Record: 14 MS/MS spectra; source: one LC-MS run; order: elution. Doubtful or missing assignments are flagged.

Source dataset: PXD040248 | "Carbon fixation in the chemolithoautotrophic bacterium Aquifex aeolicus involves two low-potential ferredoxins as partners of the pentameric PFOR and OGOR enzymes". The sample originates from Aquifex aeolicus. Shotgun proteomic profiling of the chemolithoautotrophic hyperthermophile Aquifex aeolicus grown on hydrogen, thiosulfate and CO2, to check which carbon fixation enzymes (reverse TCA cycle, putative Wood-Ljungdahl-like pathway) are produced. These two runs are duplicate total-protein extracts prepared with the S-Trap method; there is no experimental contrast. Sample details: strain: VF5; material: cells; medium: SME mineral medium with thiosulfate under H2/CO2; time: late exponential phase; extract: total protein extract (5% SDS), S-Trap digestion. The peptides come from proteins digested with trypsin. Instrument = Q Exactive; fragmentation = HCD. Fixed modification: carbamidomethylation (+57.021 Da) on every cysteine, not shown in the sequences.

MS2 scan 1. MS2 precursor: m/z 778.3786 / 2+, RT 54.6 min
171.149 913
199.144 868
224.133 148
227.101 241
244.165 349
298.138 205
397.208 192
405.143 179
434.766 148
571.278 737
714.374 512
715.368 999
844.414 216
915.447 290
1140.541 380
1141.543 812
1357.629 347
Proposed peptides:
1) VVTDPEAEPGEGQ(deam)VK: 0.80
Identified fragments: {"171.15": "a2+", "199.14": "b2+", "397.21": "b4-H2O+", "571.28": "y11++", "715.37": "y7+", "844.41": "y8+", "915.45": "y9+", "1141.54": "y11+", "1357.63": "y13+"}

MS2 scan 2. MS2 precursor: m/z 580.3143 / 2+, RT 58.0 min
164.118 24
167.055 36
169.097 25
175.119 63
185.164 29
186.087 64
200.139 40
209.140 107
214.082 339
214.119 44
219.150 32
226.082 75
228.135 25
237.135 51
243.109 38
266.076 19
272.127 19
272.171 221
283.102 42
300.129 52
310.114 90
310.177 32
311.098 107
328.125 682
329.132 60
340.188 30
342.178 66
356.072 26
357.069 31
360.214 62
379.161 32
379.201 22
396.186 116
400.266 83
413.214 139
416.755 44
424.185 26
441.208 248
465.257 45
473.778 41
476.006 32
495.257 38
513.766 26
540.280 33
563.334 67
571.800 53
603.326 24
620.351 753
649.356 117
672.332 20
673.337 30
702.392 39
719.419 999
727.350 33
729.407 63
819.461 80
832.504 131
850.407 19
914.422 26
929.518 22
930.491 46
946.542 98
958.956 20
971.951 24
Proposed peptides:
1) (fo)-GQNIVGYKPR: 0.85
Bond coverage: 8 of 9
Protein match: Pyruvate carboxylase c-terminal domain (pycA, O67484)
Protein's organism: Aquifex aeolicus
Identified fragments: {"175.12": "y1+", "186.09": "a2+", "200.14": "internal-NI-CO", "214.08": "b2+", "228.14": "internal-NI", "243.11": "internal-QN", "272.17": "y2+", "300.13": "a3+", "310.11": "b3-H2O+", "311.10": "b3-NH3+", "328.13": "b3+", "360.21": "y6++", "400.27": "y3+", "413.21": "a4+", "416.76": "y7++", "424.19": "b4-NH3+", "441.21": "b4+", "473.78": "y8++", "540.28": "b5+", "563.33": "y4+", "571.80": "precursor-NH3++", "603.33": "y5-NH3+", "620.35": "y5+", "702.39": "y6-NH3+", "719.42": "y6+", "832.50": "y7+", "929.52": "y8-NH3+", "946.54": "y8+"}

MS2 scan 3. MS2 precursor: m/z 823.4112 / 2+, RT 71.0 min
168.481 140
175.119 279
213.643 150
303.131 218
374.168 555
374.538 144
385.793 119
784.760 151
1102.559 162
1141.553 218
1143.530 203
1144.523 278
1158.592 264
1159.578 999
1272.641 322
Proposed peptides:
1) STNAIGN(deam)TGDGQAVALR: 0.70
2) STNAIGNTGDGQ(deam)AVALR: 0.10
The site of the modification is ambiguous.
Identified fragments for the leading candidate: {"175.12": "y1+", "303.13": "b3+", "374.17": "b4+", "1102.56": "y11+", "1141.55": "y12-H2O+", "1159.58": "y12+", "1272.64": "y13+"}

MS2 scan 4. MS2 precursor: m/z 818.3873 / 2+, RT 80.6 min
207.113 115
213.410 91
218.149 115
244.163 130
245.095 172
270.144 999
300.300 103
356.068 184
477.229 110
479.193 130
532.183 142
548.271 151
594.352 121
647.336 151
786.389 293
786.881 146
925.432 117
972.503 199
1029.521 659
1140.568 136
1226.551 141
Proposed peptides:
1) M(ox)PSFQGPEVVASAGDK: 0.90
Bond coverage: 7 of 15
Protein match: Sulfide-quinone reductase (sqr, O67931)
Protein's organism: Aquifex aeolicus
Specificity: one end was not made by the enzyme
Identified fragments: {"245.10": "b2+", "477.23": "y5+", "479.19": "b4+", "548.27": "y6+", "647.34": "y7+", "786.39": "precursor-CH4SO++", "972.50": "y10+", "1029.52": "y11+"}

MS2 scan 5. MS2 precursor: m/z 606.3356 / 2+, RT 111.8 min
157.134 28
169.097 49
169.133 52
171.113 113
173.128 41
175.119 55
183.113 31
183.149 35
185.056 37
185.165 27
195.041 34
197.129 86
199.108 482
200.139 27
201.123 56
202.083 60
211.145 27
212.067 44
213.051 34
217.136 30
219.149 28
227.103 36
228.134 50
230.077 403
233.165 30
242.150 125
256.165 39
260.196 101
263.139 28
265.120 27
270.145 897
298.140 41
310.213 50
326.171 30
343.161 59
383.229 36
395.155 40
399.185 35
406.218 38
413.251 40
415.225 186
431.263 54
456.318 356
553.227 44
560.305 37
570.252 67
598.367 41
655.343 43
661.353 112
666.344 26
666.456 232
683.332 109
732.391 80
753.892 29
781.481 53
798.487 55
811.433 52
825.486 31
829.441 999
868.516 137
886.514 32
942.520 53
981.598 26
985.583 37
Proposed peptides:
1) (fo)-GLALPATEGNIK: 0.90
Bond coverage: 8 of 11
Protein match: Large ribosomal subunit protein bL9 (rplI, O67830)
Protein's organism: Aquifex aeolicus
Identified fragments: {"169.10": "internal-PA", "171.11": "a2+", "183.15": "internal-LP-CO", "199.11": "b2+", "200.14": "internal-NI-CO", "211.15": "internal-LP", "228.13": "internal-NI", "242.15": "a3+", "260.20": "y2+", "270.15": "b3+", "383.23": "b4+", "399.19": "internal-PATE", "406.22": "y8-H2O++", "413.25": "y4-H2O+", "415.23": "y8++", "431.26": "y4+", "560.31": "y5+", "570.25": "internal-PATEGN", "661.35": "y6+", "732.39": "y7+", "811.43": "y8-H2O+", "829.44": "y8+", "942.52": "y9+"}

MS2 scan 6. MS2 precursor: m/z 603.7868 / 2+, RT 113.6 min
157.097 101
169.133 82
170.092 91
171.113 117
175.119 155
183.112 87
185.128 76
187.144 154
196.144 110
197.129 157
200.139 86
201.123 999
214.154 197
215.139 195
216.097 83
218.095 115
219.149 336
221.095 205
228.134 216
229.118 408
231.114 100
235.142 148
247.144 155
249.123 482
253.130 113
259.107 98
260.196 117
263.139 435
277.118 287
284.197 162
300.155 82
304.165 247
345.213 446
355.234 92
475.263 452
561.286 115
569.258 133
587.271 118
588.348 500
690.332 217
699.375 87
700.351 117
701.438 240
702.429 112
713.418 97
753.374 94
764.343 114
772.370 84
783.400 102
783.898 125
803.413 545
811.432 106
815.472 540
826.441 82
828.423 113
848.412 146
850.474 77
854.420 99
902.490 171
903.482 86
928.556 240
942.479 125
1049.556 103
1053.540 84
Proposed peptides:
1) DIAGTELATNMA: 0.80
Identified fragments: {"201.12": "a2+", "221.10": "y2+", "229.12": "b2+", "300.16": "b3+", "569.26": "b6-H2O+", "587.27": "b6+", "700.35": "b7+", "753.37": "b8-H2O+", "854.42": "b9-H2O+"}

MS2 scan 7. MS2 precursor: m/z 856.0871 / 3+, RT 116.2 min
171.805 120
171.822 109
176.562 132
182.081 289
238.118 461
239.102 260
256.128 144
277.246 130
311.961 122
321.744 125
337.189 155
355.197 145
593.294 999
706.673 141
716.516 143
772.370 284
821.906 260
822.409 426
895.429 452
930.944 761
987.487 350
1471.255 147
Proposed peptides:
1) DVVHGVHIHGTNYNVM(ox)AIPGTVGY: 0.90
Bond coverage: 7 of 23
Protein match: Cytochrome c oxidase subunit II (coxB2, O67936)
Protein's organism: Aquifex aeolicus
Specificity: one end was not made by the enzyme
Identified fragments: {"182.08": "y1+", "238.12": "internal-PGT-H2O", "239.10": "y2+", "256.13": "internal-PGT", "355.20": "internal-PGTV", "593.29": "y6+", "772.37": "b14++", "821.91": "b15++", "822.41": "b15++ isotope", "895.43": "b16++", "930.94": "b17++", "987.49": "b18++"}

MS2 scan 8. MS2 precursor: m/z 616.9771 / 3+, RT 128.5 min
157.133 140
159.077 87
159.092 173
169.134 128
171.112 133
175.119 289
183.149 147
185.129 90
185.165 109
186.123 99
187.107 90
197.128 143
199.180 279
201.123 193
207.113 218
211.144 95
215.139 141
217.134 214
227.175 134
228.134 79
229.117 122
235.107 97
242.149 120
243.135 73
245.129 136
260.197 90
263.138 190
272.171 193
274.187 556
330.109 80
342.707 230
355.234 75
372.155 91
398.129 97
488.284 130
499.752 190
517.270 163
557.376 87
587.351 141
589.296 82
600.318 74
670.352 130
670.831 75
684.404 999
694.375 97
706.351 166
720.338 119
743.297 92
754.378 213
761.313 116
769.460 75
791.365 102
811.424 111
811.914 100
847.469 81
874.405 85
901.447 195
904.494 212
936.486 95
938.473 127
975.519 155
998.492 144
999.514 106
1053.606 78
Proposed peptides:
1) EAM(ox)QN(deam)GILAGYPVVDVR: 0.85
Bond coverage: 9 of 16
Protein match: Elongation factor G (fusA, O66428)
Protein's organism: Aquifex aeolicus
Identified fragments: {"175.12": "y1+", "242.15": "internal-LAG", "274.19": "y2+", "330.11": "b3-H2O+", "342.71": "y6++", "355.23": "internal-GILA", "488.28": "y4+", "587.35": "y5+", "684.40": "y6+", "743.30": "b7-H2O+", "761.31": "b7+", "847.47": "y7+", "874.41": "b8+", "904.49": "y8+", "975.52": "y9+"}

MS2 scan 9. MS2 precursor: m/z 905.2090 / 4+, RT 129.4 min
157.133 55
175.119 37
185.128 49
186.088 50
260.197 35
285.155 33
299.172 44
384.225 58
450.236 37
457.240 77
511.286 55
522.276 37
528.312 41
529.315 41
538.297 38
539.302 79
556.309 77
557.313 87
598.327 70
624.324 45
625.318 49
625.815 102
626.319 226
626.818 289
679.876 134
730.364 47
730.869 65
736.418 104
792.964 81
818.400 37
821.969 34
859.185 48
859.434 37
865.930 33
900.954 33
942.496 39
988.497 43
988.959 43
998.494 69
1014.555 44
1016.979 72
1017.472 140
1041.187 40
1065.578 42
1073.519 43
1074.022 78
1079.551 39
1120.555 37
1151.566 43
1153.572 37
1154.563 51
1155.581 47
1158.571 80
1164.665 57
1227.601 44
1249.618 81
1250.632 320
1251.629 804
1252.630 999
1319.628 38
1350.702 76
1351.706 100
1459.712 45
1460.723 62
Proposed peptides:
1) AIAQLKPDVEVHGLIGAAEN(deam)MPDGNAYRPDDVIK: 0.80
Identified fragments: {"157.13": "a2+", "185.13": "b2+", "260.20": "y2+", "384.23": "b4+", "624.32": "y11++", "679.88": "b13++", "730.36": "y13++", "730.87": "y13++ isotope", "736.42": "b14++", "792.96": "b15++", "859.19": "y32++++", "859.43": "y32++++ isotope", "900.95": "precursor-NH3++++", "988.50": "y8-NH3+", "988.96": "y18++", "998.49": "y28+++", "1014.56": "b20++", "1017.47": "y19++", "1041.19": "y29+++", "1065.58": "b10+", "1074.02": "y20++", "1164.67": "b11+", "1227.60": "y23++", "1459.71": "y13+", "1460.72": "y13+ isotope"}

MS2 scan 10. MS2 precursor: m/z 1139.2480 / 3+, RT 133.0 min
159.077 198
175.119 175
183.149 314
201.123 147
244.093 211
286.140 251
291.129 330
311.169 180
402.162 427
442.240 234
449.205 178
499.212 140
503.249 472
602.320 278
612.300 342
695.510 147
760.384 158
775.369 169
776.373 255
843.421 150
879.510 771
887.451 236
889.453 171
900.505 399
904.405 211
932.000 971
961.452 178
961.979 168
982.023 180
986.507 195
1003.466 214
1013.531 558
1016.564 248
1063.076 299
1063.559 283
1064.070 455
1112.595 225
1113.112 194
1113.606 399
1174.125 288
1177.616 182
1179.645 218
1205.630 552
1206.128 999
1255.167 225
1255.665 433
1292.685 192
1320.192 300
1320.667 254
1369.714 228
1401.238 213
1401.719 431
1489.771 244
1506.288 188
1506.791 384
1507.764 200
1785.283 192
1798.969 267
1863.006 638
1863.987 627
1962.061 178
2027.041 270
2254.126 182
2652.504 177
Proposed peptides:
1) ASDQPIYEVGEVVYPNVIM(ox)IYHPQVITHGK at M+3: 0.95
Bond coverage: 15 of 29
Protein match: Ferredoxin oxidoreductase gamma subunit (forG2, O67231)
Protein's organism: Aquifex aeolicus
Identified fragments: {"159.08": "b2+", "286.14": "internal-EVG", "311.17": "internal-PNV", "402.16": "b4+", "442.24": "y4+", "449.21": "internal-YEVG", "499.21": "b5+", "503.25": "internal-PIYE", "602.32": "internal-PIYEV", "612.30": "b6+", "775.37": "b7+", "776.37": "b7+ isotope", "879.51": "y8+", "904.41": "b8+", "932.00": "y16++", "1003.47": "b9+", "1013.53": "y17++", "1016.56": "y9+", "1063.08": "y18++", "1112.60": "y19++", "1179.65": "y10+", "1205.63": "y21++", "1206.13": "y21++ isotope", "1255.17": "y22++", "1255.67": "y22++ isotope", "1401.24": "y24++", "1506.29": "y26++", "1506.79": "y26++ isotope", "1863.01": "y16+", "1962.06": "y17-CH4SO+"}

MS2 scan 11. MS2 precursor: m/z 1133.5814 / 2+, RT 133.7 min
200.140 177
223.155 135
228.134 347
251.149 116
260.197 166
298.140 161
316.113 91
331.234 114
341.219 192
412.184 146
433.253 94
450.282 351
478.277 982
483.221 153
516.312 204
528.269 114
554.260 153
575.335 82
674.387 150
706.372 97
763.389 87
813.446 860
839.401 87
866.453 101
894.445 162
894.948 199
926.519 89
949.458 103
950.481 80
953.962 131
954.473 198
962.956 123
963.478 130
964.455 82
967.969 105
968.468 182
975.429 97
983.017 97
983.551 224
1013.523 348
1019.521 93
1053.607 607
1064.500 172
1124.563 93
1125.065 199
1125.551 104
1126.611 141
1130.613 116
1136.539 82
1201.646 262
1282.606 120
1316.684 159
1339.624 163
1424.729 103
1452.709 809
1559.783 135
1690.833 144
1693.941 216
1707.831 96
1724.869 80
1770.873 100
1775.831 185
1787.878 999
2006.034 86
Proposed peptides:
1) NILHPMGWDAFGLPAENAAIK at M+1: 0.99
Bond coverage: 15 of 20
Protein match: Leucine--tRNA ligase subunit alpha (leuS, O66680)
Protein's organism: Aquifex aeolicus
Identified fragments: {"200.14": "a2+", "223.16": "internal-LH-CO", "228.13": "b2+", "251.15": "internal-LH", "260.20": "y2+", "298.14": "internal-PAE", "331.23": "y3+", "341.22": "b3+", "412.18": "internal-PAEN", "450.28": "a4+", "478.28": "b4+", "483.22": "internal-PAENA", "516.31": "y5+", "554.26": "internal-PAENAA", "575.34": "b5+", "706.37": "b6+", "763.39": "b7+", "813.45": "y8+", "894.45": "y17++", "894.95": "y17++ isotope", "926.52": "y9+", "949.46": "b8+", "953.96": "y18-H2O++", "954.47": "y18-NH3++", "967.97": "b18++", "968.47": "b18++ isotope", "983.55": "y10+", "1019.52": "y19++", "1064.50": "b9+", "1124.56": "precursor-NH3++", "1125.07": "precursor-NH3++ isotope", "1130.61": "y11+", "1201.65": "y12+", "1282.61": "b11+", "1316.68": "y13+", "1339.62": "b12+", "1452.71": "b13+", "1559.78": "y15+", "1690.83": "y16+", "1770.87": "y17-NH3+", "1787.88": "y17+"}

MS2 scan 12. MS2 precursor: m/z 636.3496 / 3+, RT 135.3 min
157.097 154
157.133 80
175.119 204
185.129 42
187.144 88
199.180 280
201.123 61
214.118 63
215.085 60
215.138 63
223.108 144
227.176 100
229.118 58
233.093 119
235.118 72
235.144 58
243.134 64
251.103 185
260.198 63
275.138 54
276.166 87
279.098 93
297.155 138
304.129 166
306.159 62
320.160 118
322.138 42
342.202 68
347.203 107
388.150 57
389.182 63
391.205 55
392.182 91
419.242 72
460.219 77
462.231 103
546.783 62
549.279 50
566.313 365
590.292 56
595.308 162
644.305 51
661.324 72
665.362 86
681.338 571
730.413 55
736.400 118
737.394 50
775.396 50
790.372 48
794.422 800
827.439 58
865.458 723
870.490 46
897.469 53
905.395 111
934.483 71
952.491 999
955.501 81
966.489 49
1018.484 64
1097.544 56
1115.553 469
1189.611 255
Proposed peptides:
1) LLDYLVPHQFTSFGIR at M+1: 0.85
Bond coverage: 7 of 15
Protein match: ATP-dependent protease ATPase subunit HslU (hslU, O66574)
Protein's organism: Aquifex aeolicus
Identified fragments: {"175.12": "y1+", "199.18": "a2+", "227.18": "b2+", "342.20": "b3+", "546.78": "y9++", "595.31": "y10++", "827.44": "y7+", "955.50": "y8+", "1189.61": "y10+"}

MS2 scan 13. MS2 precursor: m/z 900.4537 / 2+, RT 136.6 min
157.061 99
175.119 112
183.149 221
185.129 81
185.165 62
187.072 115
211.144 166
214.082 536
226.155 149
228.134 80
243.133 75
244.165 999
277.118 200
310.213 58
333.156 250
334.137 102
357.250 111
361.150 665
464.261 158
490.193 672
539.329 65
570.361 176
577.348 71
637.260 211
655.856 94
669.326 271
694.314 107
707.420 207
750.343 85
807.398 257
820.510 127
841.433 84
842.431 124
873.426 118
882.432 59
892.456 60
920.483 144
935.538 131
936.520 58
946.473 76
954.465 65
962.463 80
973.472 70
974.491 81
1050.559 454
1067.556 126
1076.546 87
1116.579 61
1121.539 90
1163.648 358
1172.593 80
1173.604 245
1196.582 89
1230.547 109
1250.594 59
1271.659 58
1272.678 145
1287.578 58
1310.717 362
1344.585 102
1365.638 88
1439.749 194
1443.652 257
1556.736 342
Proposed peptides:
1) (fo)-GAGFEFIDDIHGGVIPK: 0.90
Bond coverage: 14 of 16
Protein match: Elongation factor G (fusA, O66428)
Protein's organism: Aquifex aeolicus
Identified fragments: {"157.06": "b2+", "183.15": "internal-IP-CO", "211.14": "internal-IP", "214.08": "b3+", "226.16": "y2-H2O+", "244.17": "y2+", "277.12": "internal-FE", "310.21": "internal-VIP", "333.16": "a4+", "357.25": "y3+", "361.15": "b4+", "490.19": "b5+", "570.36": "y6+", "637.26": "b6+", "655.86": "y12++", "707.42": "y7+", "750.34": "b7+", "820.51": "y8+", "935.54": "y9+", "1050.56": "y10+", "1163.65": "y11+", "1230.55": "b11+", "1287.58": "b12+", "1310.72": "y12+", "1344.59": "b13+", "1439.75": "y13+", "1443.65": "b14+", "1556.74": "b15+"}

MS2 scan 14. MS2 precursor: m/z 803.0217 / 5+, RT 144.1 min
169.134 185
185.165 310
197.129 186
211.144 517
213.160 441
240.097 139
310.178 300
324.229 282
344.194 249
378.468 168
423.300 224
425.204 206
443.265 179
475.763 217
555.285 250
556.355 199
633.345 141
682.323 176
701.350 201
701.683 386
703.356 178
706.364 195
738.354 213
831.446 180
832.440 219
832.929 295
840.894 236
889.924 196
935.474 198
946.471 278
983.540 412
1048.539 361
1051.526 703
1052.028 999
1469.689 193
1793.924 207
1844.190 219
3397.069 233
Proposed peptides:
1) LVVN(deam)GLDAHNVYNLTGLIPLIVIDTYEHAYYVDYK at M+2: 0.35
2) LVVNGLDAHNVYNLTGLIPLIVIDTYEHAYYVDYK at M+3: 0.10
3) LVVNGLDAHNVYN(deam)LTGLIPLIVIDTYEHAYYVDYK at M+2: 0.05
4) LVVNGLDAHN(deam)VYNLTGLIPLIVIDTYEHAYYVDYK at M+2: 0.05
Either deamidation, or the instrument picked a heavier isotope.
Identified fragments for the leading candidate: {"185.17": "a2+", "213.16": "b2+", "310.18": "y2+", "324.23": "internal-LIP", "423.30": "internal-PLIV", "425.20": "y3+", "701.35": "y17+++", "701.68": "y17+++ isotope", "832.44": "b16-H2O++", "832.93": "b16-NH3++", "889.92": "y14++", "946.47": "y15++", "1051.53": "y17++", "1052.03": "y17++ isotope"}